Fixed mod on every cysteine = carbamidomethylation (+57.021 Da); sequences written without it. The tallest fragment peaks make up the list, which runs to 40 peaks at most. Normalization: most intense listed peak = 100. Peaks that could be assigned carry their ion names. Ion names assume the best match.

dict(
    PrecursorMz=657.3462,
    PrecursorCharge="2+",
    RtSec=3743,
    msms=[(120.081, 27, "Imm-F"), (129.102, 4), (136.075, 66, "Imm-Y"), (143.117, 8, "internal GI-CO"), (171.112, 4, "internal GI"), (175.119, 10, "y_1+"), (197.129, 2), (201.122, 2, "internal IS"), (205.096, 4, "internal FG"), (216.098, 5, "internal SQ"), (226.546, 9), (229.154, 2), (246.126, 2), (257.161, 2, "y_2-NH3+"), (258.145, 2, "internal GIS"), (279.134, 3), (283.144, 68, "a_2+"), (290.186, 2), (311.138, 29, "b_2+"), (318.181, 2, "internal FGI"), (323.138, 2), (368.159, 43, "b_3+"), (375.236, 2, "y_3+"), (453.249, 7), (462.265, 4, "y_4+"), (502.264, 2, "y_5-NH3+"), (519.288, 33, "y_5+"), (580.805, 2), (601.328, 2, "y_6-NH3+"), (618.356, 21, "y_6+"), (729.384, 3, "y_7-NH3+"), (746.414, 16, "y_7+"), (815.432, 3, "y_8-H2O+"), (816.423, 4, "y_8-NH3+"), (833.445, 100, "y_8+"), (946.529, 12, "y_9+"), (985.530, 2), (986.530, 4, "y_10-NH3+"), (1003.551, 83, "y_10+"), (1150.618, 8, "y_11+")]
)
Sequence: YFGISQVGSTVR
Probability: 0.99
Monoisotopic mass: 1312.6776 Da
Error: +0.2 ppm
Matched intensity: 94%
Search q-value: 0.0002
Source protein: NCS2 family permease (CBS1_10130, A0ABX5QUH0)
Measured neutral mass: 1312.678 Da
Order not shown by the fragments: T10-V11

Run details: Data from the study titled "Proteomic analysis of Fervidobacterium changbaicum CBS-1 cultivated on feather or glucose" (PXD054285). organism=Fervidobacterium changbaicum. Experimental condition: strain: CBS-1; genome: CP026721. For digestion, trypsin was used. Instrument | Orbitrap Exploris 480.